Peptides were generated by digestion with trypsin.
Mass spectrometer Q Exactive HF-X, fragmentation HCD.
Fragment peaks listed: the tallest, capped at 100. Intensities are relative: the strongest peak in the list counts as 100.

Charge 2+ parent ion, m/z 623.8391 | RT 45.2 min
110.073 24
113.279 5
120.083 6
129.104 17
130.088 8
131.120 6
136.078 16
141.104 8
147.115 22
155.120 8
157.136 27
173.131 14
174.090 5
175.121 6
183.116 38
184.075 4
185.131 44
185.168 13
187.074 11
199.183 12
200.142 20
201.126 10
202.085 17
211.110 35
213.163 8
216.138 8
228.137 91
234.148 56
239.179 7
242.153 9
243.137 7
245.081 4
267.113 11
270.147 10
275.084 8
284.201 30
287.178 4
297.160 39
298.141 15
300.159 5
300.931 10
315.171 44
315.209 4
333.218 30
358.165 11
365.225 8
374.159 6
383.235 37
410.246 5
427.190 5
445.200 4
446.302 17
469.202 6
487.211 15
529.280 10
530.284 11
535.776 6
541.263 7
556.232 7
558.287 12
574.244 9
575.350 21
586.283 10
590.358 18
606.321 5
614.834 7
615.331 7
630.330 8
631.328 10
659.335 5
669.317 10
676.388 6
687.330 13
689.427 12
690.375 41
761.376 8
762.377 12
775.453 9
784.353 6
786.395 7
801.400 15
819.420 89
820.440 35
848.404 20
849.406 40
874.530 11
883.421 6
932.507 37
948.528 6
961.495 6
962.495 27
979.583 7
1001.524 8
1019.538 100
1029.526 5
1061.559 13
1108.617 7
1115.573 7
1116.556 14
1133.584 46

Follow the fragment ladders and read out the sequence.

From precursor m/z 623.8391 and charge 2+, the neutral mass comes to 1245.664 Da.

Series: y; read from: C-terminus; start: water plus a proton (19.018):
y1 147.115: +128.097 = K
y2 234.148: +87.033 = S
y3 333.218: +99.070 = V
y4 446.302: +113.084 = L/I
y5 575.350: +129.048 = E
y6 690.375: +115.025 = D
y7 819.420: +129.045 = E
y8 932.507: +113.087 = L/I
y9 1019.538: +87.031 = S
y10 1133.584: +114.046 = N
Subtracting the last y ion from MH+: 113.09 = L/I

Series: b; read from: N-terminus; start: a proton (1.007):
b2 228.137: +227.130 = possibly A + R, or L/I + N, or Q + V
b3 315.171: +87.034 = S

For the matched peptide, INSLEDELVSK, the calculated mass is 1245.645 Da. The ladders do not distinguish L from I.

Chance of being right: 0.99
Interpreted peaks:
* 1019.538 = y9
* 228.137 = b2
* 819.420 = y7
* 234.148 = y2
* 1133.584 = y10
* 315.171 = b3
* 690.375 = y6
* 297.160 = b3-H2O
* 183.116 = int SL-H2O
* 932.507 = y8
* 211.110 = b2-NH3
* 333.218 = y3
* 147.115 = y1
* 575.350 = y5
* 200.142 = a2
* 446.302 = y4
* 202.085 = int NS
* 129.104 = y1-H2O
* 487.211 = int LEDE
* 298.141 = b3-NH3
* 173.131 = int SL-CO
* 1116.556 = y10-NH3
* 185.168 = int LV-CO
* 558.287 = y10-H2O^2+
* 358.165 = int LED
* 201.126 = int SL
* 1001.524 = y9-H2O
* 213.163 = int LV
* 216.138 = y2-H2O
* 130.088 = y1-NH3
* 615.331 = parent-H2O^2+ M+1
* 1115.573 = y10-H2O
* 614.834 = parent-H2O^2+
* 243.137 = int LE
* 784.353 = b7-NH3
* 174.090 = int NS-CO
* 410.246 = b4-H2O
* 315.209 = y3-H2O
* 184.075 = int NS-H2O
* 245.081 = int ED
* 287.178 = a3
* 445.200 = int SLED